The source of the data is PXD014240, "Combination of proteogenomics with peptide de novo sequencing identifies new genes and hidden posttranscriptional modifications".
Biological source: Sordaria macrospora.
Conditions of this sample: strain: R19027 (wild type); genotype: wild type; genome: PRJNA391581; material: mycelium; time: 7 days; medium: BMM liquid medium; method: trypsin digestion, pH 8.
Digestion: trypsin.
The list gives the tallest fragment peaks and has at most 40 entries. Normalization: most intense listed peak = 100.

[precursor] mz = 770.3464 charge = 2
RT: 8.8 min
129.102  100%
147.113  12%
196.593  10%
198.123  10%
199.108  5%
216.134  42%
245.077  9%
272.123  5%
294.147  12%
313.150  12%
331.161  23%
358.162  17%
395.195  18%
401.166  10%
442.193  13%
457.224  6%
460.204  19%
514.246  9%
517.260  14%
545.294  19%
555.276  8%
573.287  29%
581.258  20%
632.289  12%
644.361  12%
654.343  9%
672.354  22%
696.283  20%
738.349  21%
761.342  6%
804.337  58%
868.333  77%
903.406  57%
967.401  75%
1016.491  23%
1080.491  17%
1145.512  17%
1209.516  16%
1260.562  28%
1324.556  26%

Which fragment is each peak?
147.11: y1 | 294.15: y2 | 395.20: y3 | 581.26: y5 | 696.28: y6 | 868.33: y8 | 967.40: y9 | 1080.49: y10 | 1324.56: y12 | 216.13: b2 | 331.16: b3 | 460.20: b4 | 573.29: b5 | 672.35: b6 | 129.10: y1-H2O | 517.26: y5-CH4SO | 632.29: y6-CH4SO | 804.34: y8-CH4SO | 903.41: y9-CH4SO | 1016.49: y10-CH4SO | 1260.56: y12-CH4SO | 198.12: b2-H2O | 199.11: b2-NH3 | 313.15: b3-H2O | 442.19: b4-H2O | 555.28: b5-H2O | 654.34: b6-H2O | 545.29: a5 | 644.36: a6 | 738.35: parent-CH4SO++ | 761.34: parent-H2O++ | 245.08: internal DE | 272.12: internal VGD | 358.16: internal DEI

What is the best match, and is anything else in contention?
SKDEIVGDDGETM[Oxidation]K
Chance of being right: 0.99